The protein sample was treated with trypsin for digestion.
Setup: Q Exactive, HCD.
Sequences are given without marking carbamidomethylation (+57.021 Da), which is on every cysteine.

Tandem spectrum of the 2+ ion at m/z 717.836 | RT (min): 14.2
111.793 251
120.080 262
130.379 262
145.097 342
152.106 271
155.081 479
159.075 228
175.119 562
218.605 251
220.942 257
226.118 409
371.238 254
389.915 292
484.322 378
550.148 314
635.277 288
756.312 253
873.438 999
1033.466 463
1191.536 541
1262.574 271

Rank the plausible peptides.
ATAGTCEEMIK[Crotonyl]R (prob. 90%)

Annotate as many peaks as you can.
175.119,y_1
371.238,y_2
484.322,y_3
873.438,y_6
1033.466,y_7
1191.536,y_9
1262.574,y_10
155.081,b_2-H2O
226.118,b_3-H2O
145.097,a_2
159.075,GT internal

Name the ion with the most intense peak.
The peak at m/z 873.438 comes from y_6, that is, the last 6 residues (EEMIKR), charge 1+.

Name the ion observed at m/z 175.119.
At m/z 175.119 the ion is y_1, which denotes the last residue (R), charge 1+.

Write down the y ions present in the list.
y1, y2, y3, y6, y7, y9 and y10.